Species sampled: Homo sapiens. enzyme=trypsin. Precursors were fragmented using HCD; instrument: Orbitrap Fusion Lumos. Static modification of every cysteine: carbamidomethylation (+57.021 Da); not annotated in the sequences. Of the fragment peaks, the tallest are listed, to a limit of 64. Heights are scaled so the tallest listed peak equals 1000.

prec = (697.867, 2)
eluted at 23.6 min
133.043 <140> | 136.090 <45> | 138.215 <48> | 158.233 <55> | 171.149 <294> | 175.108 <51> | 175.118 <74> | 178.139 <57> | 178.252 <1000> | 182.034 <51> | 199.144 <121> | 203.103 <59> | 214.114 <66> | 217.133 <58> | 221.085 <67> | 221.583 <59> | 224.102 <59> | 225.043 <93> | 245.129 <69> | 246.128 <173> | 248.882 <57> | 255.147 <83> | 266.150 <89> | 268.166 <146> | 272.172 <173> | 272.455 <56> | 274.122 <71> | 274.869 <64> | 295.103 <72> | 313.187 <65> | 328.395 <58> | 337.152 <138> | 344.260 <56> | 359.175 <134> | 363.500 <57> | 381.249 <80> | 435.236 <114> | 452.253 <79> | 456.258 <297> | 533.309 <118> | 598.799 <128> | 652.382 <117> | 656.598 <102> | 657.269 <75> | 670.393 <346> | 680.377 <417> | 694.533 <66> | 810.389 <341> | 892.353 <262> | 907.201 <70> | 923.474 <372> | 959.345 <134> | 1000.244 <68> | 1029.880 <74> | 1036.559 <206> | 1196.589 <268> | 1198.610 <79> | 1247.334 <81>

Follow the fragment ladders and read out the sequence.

Precursor record: m/z 697.867 | charge 2+ | neutral mass 1393.719 Da.

y ions in order from the C-terminus, measured from water plus a proton (19.018):
y1 175.118: +156.100 = R
y2 272.172: +97.054 = P
y3 435.236: +163.064 = Y
y(n) 810.389: +375.153 = a gap of unknown composition
y(n) 923.474: +113.085 = L/I
y(n) 1036.559: +113.085 = L/I
y(n) 1196.589: +160.030 = C(+57.02)
Gap between the last y ion and the whole peptide (MH+): 198.14 = possibly V + V

Starting from a proton (1.007), the b series reads from the N-terminus:
b2 199.144: +198.137 = possibly V + V
b3 359.175: +160.031 = C(+57.02)

Putting the steps together: <198.137>CLL<375.153>YPR. This is not a full sequence. I and L are not distinguished.

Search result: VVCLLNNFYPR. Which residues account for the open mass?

VV accounts for the 198.137 gap (calc. 198.137).
NNF accounts for the 375.153 gap (calc. 375.154).
Calculated mass 1393.718 Da; observed 1393.719 Da.

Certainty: very strong
Explained peaks: imm. C(cam) 133.043 | a2+ 171.149 | y1+ 175.118 | b2+ 199.144 | y2-NH3+ 255.147 | y2+ 272.172 | b3+ 359.175 | y3+ 435.236 | y9++ 598.799 | y6+ 810.389 | y7+ 923.474 | y8+ 1036.559 | y9+ 1196.589